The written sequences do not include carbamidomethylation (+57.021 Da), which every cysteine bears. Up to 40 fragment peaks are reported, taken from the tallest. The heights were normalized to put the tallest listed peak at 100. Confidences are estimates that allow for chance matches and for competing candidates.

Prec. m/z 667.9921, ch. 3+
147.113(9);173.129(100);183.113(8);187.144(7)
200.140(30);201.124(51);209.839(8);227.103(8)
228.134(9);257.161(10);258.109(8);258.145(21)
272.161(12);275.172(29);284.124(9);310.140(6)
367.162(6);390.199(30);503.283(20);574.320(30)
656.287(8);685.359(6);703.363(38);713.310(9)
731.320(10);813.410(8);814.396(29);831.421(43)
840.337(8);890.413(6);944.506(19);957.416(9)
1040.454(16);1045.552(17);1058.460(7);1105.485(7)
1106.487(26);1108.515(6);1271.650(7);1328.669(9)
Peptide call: TVASEGEGPETLQEALDQK [0.99]
Molecular formula: C83H136N22O35
Residues the ladder does not order: T1-V2, S4-E7, P9-E10
Ion assignments: 147.113 y1, 173.129 a2, 183.113 b2-H2O, 201.124 b2, 227.103 int PE, 257.161 y2-H2O, 258.109 int QE, 258.145 y2-NH3, 272.161 b3, 275.172 y2, 284.124 int EGP, 390.199 y3, 503.283 y4, 574.320 y5, 656.287 b7-H2O, 703.363 y6, 713.310 b8-H2O, 731.320 b8, 813.410 y7-H2O, 814.396 y7-NH3, 831.421 y7, 944.506 y8, 957.416 b10, 1040.454 b11-H2O, 1045.552 y9, 1058.460 b11, 1271.650 y11, 1328.669 y12

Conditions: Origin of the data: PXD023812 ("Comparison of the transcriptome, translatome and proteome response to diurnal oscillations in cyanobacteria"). Source species: Synechocystis sp. PCC 6803 substr. GT-I. Conditions of this sample: strain: PCC 6803 substrain GT-I; material: cells; medium: BG-11; setting: turbidostat photobioreactor, artificial day-night light regime, 7% CO2. Enzyme used for proteolysis: trypsin. Spectra were acquired by HCD fragmentation; the instrument was Q Exactive HF.